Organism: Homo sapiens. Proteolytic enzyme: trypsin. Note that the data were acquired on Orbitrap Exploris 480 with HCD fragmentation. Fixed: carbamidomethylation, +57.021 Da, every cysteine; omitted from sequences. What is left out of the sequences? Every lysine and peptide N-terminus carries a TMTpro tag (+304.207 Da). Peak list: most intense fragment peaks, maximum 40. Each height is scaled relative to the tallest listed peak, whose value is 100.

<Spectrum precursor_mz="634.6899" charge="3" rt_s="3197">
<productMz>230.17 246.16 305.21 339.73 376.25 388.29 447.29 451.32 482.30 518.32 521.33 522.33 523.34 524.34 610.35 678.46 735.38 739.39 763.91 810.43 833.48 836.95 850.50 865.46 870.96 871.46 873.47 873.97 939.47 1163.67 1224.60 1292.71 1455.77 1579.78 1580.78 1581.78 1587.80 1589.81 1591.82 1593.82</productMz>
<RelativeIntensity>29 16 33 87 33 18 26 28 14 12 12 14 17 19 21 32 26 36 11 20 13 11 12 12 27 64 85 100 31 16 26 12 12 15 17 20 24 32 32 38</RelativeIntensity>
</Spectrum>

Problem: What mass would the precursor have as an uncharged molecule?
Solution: The calculation (m/z − 1.00728) × 3 returns 1901.048 Da.

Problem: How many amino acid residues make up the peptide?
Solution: A total of 12 residues.

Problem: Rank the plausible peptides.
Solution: AAYEAELGDARK (confidence 99%)

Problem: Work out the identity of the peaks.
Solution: 339.73 -> y3(2+); 739.39 -> b4; 305.21 -> whole tag; 376.25 -> b1; 678.46 -> y3; 939.47 -> b6; 451.32 -> y1; 447.29 -> b2; 1224.60 -> b9; 610.35 -> b3; 810.43 -> b5; 1163.67 -> y8; 482.30 -> y6(2+); 833.48 -> y5-NH3; 1292.71 -> y9; 1455.77 -> y10; 850.50 -> y5; 763.91 -> y11(2+)

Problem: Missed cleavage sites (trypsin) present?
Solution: Yes; the enzyme missed 1, after R11.

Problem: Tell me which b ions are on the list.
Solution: b1, b2, b3, b4, b5, b6 and b9.

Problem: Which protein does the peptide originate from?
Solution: Prelamin-A/C (LMNA, P02545), residues 79 to 90.

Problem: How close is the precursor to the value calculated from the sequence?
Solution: The theoretical m/z is 634.6907, which gives an error of -1.3 ppm.